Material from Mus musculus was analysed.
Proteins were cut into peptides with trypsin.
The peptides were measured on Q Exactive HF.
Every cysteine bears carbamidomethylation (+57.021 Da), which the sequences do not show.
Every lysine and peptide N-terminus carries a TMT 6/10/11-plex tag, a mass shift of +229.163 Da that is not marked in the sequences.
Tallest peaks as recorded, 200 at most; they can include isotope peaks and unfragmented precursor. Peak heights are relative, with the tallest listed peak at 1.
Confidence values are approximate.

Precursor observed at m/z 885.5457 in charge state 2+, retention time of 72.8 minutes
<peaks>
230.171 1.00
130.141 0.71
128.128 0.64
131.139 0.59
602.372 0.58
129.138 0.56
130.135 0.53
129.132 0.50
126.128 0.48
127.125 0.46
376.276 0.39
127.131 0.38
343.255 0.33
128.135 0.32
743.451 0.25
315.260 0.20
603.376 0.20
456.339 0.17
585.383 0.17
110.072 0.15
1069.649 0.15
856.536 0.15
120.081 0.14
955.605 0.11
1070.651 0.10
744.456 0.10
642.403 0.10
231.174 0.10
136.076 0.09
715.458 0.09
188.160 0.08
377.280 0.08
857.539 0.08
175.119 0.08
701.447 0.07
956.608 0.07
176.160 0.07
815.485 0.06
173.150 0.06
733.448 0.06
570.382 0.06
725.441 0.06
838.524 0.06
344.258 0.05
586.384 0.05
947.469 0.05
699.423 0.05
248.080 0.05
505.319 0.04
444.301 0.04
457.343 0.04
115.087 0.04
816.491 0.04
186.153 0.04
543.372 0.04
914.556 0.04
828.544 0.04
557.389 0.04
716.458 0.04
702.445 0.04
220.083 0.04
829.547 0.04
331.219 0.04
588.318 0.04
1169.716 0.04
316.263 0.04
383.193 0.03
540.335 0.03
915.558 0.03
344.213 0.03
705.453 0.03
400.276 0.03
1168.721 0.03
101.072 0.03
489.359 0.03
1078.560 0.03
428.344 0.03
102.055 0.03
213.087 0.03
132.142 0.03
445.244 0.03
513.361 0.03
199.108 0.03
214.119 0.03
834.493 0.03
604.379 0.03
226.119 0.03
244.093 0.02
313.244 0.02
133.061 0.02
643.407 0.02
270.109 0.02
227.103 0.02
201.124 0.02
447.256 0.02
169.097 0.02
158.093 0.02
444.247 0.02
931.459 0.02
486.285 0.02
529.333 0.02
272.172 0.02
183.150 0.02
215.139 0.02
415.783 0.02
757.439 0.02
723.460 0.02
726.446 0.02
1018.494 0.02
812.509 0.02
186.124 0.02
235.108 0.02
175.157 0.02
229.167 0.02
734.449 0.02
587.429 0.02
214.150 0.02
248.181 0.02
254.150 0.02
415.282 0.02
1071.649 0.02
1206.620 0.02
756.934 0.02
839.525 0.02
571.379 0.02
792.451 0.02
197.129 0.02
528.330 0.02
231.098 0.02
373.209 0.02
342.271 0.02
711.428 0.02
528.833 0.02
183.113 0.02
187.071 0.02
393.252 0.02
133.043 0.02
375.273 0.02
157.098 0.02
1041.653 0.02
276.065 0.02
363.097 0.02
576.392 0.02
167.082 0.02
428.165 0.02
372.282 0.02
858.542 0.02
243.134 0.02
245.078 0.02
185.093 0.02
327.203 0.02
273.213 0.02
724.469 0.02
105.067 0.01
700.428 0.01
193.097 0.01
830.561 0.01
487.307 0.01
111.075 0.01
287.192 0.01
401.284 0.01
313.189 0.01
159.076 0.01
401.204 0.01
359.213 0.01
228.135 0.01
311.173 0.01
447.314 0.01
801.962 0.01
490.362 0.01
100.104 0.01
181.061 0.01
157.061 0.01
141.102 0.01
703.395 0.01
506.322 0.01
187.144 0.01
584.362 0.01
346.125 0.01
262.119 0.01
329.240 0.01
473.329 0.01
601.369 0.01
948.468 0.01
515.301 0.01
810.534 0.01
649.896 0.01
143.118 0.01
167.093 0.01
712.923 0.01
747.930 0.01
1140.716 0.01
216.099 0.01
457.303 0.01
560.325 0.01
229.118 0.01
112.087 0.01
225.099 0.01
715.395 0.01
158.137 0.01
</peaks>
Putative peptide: LLEGTIVNVPEK
Chance of being right: 99%
Calculated monoisotopic mass: 1769.0704 Da
Mass error: +3.6 ppm
Share of listed intensity explained: 79%
Bond coverage: 11 of 11
Neutral mass: 1769.077 Da
Fragment matches: 102.055 is Imm-E, 126.128 is reporter ion, 127.125 is reporter ion, 127.131 is reporter ion, 128.128 is reporter ion, 128.135 is reporter ion, 129.132 is reporter ion, 129.138 is reporter ion, 130.135 is reporter ion, 130.141 is reporter ion, 131.139 is reporter ion, 132.142 is reporter ion iso1, 159.076 is internal GT, 186.124 is internal VN-CO, 187.071 is internal EG, 187.144 is internal TI-CO, 197.129 is internal VP, 199.108 is internal PE-CO, 214.119 is internal VN, 215.139 is internal TI, 227.103 is internal PE, 230.171 is tag ion, 231.174 is tag ion iso1, 243.134 is internal LE, 311.173 is internal NVP, 313.189 is internal VNV, 315.260 is a1, 316.263 is a1 iso1, 327.203 is internal IVN, 343.255 is b1, 344.258 is b1 iso1, 376.276 is y1, 377.280 is y1 iso1, 401.204 is internal LEGT, 428.344 is a2, 456.339 is b2, 457.343 is b2 iso1, 487.307 is y2-H2O, 505.319 is y2, 506.322 is y2 iso1, 557.389 is a3, 584.362 is y3-H2O, 585.383 is b3, 586.384 is b3 iso1, 602.372 is y3, 603.376 is y3 iso1, 604.379 is y3 iso2, 642.403 is b4, 643.407 is b4 iso1, 701.447 is y4, 702.445 is y4 iso1, 715.458 is a5, 716.458 is a5 iso1, 725.441 is b5-H2O, 726.446 is b5-H2O iso1, 743.451 is b5, 744.456 is b5 iso1, 815.485 is y5, 816.491 is y5 iso1, 828.544 is a6, 829.547 is a6 iso1, 838.524 is b6-H2O, 839.525 is b6-H2O iso1, 856.536 is b6, 857.539 is b6 iso1, 858.542 is b6 iso2, 914.556 is y6, 915.558 is y6 iso1, 955.605 is b7, 956.608 is b7 iso1, 1041.653 is a8, 1069.649 is b8, 1070.651 is b8 iso1, 1071.649 is b8 iso2, 1140.716 is a9, 1168.721 is b9, 1169.716 is b9 iso1